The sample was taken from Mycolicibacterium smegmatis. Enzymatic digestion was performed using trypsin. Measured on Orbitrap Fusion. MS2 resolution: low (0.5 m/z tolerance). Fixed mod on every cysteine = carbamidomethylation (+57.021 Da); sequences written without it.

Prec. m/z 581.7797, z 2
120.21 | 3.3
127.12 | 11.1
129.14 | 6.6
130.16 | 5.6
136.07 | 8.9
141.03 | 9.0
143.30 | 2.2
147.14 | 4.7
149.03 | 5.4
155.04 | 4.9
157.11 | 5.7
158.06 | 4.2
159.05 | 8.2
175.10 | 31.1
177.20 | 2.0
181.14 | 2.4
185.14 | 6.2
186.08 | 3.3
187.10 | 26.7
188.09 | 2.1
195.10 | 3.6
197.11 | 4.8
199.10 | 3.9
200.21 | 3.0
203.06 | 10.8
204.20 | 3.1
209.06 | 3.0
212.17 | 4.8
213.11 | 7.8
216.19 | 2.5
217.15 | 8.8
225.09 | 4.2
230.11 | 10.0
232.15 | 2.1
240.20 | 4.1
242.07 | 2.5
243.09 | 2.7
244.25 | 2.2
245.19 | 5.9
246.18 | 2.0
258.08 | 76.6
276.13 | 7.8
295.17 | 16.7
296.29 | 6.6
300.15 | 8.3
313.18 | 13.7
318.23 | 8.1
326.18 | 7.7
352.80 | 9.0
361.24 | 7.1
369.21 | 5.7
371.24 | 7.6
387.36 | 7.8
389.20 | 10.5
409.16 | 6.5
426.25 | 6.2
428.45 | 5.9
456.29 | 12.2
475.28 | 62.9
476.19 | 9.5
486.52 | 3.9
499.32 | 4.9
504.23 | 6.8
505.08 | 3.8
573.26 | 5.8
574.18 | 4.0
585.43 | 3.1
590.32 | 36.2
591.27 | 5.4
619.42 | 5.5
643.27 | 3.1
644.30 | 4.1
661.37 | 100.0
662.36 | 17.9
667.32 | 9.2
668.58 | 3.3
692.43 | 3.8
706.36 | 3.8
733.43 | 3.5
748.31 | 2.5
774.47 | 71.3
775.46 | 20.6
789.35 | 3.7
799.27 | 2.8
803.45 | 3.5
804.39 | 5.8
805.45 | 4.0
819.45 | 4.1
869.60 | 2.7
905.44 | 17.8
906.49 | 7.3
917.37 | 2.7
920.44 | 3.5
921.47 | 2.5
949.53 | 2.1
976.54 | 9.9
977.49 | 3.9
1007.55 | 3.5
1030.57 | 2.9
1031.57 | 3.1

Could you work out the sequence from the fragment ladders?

From precursor m/z 581.7797 and charge 2+, the neutral mass comes to 1161.545 Da.

y ions read from the C-terminal end; the starting point is water plus a proton (19.018):
y1 175.10: +156.08 = R
y2 276.13: +101.03 = T
y4 475.28: +199.15 = a mass that would fit A + K/Q
y5 590.32: +115.04 = D
y6 661.37: +71.05 = A
y7 774.47: +113.10 = L/I
y8 905.44: +130.97 = M
y9 976.54: +71.10 = A
Beyond the last y ion, up to the whole peptide (MH+): 186.01 = a mass that would fit W, or A + D, or E + G, or S + V

The b series goes from the N-terminus, and its starting value is a proton (1.007):
b? 187.10: +186.09 = a mass that would fit W, or A + D, or E + G, or S + V
b? 258.08: +70.98 = A
b? 389.20: +131.12 = M

Putting the steps together: <186.09>AMLAD<199.15>TR. This is not a full sequence. Leu and Ile weigh the same, so both are written L.

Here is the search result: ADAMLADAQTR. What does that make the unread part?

AD accounts for the 186.09 gap (calc. 186.064).
AQ accounts for the 199.15 gap (calc. 199.096).
Its calculated mass is 1161.545 Da, and the precursor gives 1161.545.

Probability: 99%
Peaks accounted for:
175.10: y1
276.13: y2
475.28: y4
590.32: y5
661.37: y6
774.47: y7
905.44: y8
976.54: y9
187.10: b2
258.08: b3
389.20: b4
157.11: y1-H2O
644.30: y6-NH3
240.20: b3-H2O
371.24: b4-H2O
159.05: a2
230.11: a3
361.24: a4
476.19: y4 iso1
591.27: y5 iso1
662.36: y6 iso1
775.46: y7 iso1
906.49: y8 iso1
977.49: y9 iso1